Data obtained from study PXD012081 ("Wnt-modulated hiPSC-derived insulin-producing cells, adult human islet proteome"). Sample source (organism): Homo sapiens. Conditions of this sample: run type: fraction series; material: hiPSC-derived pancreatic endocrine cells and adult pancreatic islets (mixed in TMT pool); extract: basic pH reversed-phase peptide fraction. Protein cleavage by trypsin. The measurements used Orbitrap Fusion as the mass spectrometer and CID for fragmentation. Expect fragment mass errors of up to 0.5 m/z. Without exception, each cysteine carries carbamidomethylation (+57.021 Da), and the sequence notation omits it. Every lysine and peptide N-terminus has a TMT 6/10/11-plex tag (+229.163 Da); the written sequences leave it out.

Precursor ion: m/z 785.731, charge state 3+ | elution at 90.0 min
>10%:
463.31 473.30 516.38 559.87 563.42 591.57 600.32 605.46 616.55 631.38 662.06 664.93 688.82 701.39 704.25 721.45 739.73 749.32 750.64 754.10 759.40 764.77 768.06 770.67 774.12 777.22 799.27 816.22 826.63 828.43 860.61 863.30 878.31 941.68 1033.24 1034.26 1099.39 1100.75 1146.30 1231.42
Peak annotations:
y6	704.25
y9 +TID	1033.24
y13²⁺	739.73
y17³⁺	631.38
b5	749.32
b6 +E	878.31
b9²⁺ +HGH	605.46
b13²⁺	826.63
b15²⁺ +TE	941.68
b10²⁺ or y12-H2O²⁺	662.06
y9+i	1034.26
Proposed sequence: FSGIDEHGHLTIDTELEGR
Estimated confidence: probable
Chemical formula: C99[13C]4H160N27[15N]O35 | Explained intensity: 23% | Protein match: Nidogen-1 (NID1, P14543) | Order taken from the database: F1-S2, G3-D5, H7-H9, T11-D13, T14-E15, L16-R19